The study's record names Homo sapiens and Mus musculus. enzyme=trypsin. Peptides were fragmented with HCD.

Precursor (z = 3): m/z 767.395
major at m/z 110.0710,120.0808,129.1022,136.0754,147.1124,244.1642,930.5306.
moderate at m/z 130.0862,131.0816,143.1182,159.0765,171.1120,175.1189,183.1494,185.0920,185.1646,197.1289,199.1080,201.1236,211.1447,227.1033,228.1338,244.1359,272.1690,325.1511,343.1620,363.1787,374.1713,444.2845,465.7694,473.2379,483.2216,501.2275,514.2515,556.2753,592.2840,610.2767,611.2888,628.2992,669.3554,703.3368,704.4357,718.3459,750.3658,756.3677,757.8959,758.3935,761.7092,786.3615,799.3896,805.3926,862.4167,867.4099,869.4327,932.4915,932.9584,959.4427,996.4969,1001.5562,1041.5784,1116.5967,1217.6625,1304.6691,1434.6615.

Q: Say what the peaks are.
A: {"120.0808": "immonium F", "129.1022": "y1-H2O", "130.0862": "y1-NH3", "131.0816": "a2", "147.1124": "y1", "159.0765": "b2", "171.1120": "int(TP-CO)", "183.1494": "int(PL-CO)", "185.0920": "int(PS)", "199.1080": "int(TP)", "201.1236": "int(LS)", "211.1447": "int(PL)", "227.1033": "int(PE)", "228.1338": "a3", "244.1642": "y2", "325.1511": "b4-H2O", "343.1620": "b4", "374.1713": "int(PEF)", "444.2845": "y4", "465.7694": "y8²⁺", "473.2379": "a6", "483.2216": "b6-H2O", "501.2275": "b6", "514.2515": "int(PLSTD)", "704.4357": "y6", "757.8959": "y14²⁺", "761.7092": "prec-NH3³⁺", "786.3615": "b9", "930.5306": "y8", "996.4969": "b11", "1001.5562": "y9", "1116.5967": "y10", "1217.6625": "y11", "1304.6691": "y12"}

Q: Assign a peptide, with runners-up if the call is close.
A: SAPSSAPSTPLSTDAPEFLSIPK
Estimated confidence: very high, 99%
Alternative assignments: none

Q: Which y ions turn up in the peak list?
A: y1, y2, y4, y6, y8, y9, y10, y11, y12 and y14.